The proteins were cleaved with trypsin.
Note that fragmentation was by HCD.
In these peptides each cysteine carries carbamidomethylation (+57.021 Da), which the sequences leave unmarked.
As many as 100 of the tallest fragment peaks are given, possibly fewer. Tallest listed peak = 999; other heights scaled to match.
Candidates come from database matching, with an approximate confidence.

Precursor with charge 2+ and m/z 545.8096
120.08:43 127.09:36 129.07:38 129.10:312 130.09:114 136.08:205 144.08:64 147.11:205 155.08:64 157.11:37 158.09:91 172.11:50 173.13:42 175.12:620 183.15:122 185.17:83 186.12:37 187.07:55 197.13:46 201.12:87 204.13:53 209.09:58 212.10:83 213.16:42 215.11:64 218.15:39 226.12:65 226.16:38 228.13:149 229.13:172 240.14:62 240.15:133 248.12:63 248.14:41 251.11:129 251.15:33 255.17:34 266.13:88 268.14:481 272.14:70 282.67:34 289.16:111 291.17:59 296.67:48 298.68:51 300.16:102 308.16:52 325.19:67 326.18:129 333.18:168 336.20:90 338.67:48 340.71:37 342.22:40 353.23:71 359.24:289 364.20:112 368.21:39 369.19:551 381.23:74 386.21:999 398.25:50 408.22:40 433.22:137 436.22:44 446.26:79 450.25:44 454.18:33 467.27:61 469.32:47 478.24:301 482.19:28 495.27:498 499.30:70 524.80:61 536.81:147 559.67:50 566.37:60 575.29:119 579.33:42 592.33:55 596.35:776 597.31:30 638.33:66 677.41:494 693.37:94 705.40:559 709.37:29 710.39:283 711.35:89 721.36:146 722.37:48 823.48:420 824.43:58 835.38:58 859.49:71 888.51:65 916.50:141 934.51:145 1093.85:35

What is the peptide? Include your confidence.
[Gln->pyro-Glu]-QRINPLPGGR, 99%

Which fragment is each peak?
127.09 (int. PG-CO) | 155.08 (int. PG) | 157.11 (y1-H2O) | 158.09 (y1-NH3) | 175.12 (y1) | 212.10 (int. NP) | 215.11 (y2-NH3) | 228.13 (int. IN) | 240.15 (a2) | 251.11 (b2-NH3) | 268.14 (b2) | 272.14 (y3-NH3) | 289.16 (y3) | 296.67 (b5(2+)) | 298.68 (y6(2+)) | 325.19 (int. INP) | 353.23 (a3) | 364.20 (b3-NH3) | 368.21 (y4-H2O) | 369.19 (y4-NH3) | 381.23 (b3) | 386.21 (y4) | 467.27 (a4) | 478.24 (b4-NH3) | 495.27 (b4) | 499.30 (y5) | 536.81 (prec-H2O(2+)) | 575.29 (b5-NH3) | 579.33 (y6-NH3) | 592.33 (b5) | 596.35 (y6) | 677.41 (a6) | 693.37 (y7-NH3) | 705.40 (b6) | 710.39 (y7) | 823.48 (y8) | 859.49 (b8) | 888.51 (a9) | 916.50 (b9)

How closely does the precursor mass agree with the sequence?
The calculated m/z comes out at 545.8094, for an error of +0.3 ppm.

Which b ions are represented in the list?
b2, b3, b4, b5, b6, b8 and b9.

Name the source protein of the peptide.
Cell cycle and apoptosis regulator protein 2 (CCAR2, Q8N163), residues 7 to 16.